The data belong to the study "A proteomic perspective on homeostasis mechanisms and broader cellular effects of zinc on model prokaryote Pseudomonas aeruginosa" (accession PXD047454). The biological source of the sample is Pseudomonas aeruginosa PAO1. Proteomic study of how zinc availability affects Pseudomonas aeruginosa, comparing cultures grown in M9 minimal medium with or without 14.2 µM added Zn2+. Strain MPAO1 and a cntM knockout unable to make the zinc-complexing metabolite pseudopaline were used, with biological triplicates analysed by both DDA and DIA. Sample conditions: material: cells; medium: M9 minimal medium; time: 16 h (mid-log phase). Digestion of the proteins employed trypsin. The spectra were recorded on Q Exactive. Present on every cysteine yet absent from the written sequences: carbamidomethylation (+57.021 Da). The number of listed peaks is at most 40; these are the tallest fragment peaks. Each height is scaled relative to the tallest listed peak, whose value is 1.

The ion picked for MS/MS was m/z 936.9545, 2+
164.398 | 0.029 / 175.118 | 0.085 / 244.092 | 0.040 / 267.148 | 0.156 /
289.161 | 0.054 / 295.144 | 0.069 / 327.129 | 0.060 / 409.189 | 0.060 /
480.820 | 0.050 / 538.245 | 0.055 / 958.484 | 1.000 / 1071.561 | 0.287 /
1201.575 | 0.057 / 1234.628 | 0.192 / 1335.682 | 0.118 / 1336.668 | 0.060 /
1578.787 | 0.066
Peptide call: FFNETYLPSLDEELR
Posterior probability: 0.99
Mods: none
Intensity explained: 85%
Bond coverage: 7 of 14
Protein match: O-antigen chain length regulator (wzz, G3XCY2)
Protein positions: 105-119
Order taken from the database: P8-L14
Peak assignments:
164.398 | 0.029 (none) / 175.118 | 0.085 (y(1)) / 244.092 | 0.040 (internal NE) / 267.148 | 0.156 (a(2)) /
289.161 | 0.054 (none) / 295.144 | 0.069 (b(2)) / 327.129 | 0.060 (none) / 409.189 | 0.060 (b(3)) /
480.820 | 0.050 (none) / 538.245 | 0.055 (none) / 958.484 | 1.000 (y(8)) / 1071.561 | 0.287 (y(9)) /
1201.575 | 0.057 (none) / 1234.628 | 0.192 (y(10)) / 1335.682 | 0.118 (y(11)) / 1336.668 | 0.060 (none) /
1578.787 | 0.066 (y(13))